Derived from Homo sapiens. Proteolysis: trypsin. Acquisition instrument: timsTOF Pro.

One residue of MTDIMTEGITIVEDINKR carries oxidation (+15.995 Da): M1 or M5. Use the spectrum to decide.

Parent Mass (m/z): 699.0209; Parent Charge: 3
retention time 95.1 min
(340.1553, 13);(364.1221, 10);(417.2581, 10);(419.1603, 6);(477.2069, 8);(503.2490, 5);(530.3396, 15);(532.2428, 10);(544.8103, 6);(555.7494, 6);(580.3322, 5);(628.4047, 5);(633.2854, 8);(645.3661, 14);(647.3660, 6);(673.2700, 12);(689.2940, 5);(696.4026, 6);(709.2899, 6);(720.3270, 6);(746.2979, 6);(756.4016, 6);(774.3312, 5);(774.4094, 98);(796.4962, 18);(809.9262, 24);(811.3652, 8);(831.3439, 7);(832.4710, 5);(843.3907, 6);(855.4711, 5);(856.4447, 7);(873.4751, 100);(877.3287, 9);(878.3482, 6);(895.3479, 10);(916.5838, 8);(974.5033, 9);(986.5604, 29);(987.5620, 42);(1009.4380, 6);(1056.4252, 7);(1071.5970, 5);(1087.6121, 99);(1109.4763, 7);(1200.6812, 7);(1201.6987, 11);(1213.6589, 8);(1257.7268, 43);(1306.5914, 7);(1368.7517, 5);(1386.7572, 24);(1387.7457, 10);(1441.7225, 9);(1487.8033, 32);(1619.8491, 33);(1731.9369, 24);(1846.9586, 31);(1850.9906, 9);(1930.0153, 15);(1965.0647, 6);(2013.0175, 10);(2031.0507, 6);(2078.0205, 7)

Site = M1; peptide = M[Oxidation]TDIMTEGITIVEDINKR. What is seen for y14^2+ at 809.9262, y15 at 1731.9369 and y16 at 1846.9586 fits M1 and does not fit M5.

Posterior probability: 99%
Peak assignments:
364.12 → b3
417.26 → y3
419.16 → internal MTEG
477.21 → b4
530.34 → y4
645.37 → y5
709.29 → b6
756.40 → y6-H2O
774.33 → b7-CH4SO
774.41 → y6
809.93 → y14^2+
855.47 → y7-H2O
856.44 → y7-NH3
873.48 → y7
877.33 → b8-H2O
895.35 → b8
974.50 → y17^2+
986.56 → y8
1087.61 → y9
1109.48 → b10
1200.68 → y10
1257.73 → y11
1368.75 → y12-H2O
1386.76 → y12
1487.80 → y13
1731.94 → y15
1846.96 → y16
1930.02 → y17-H2O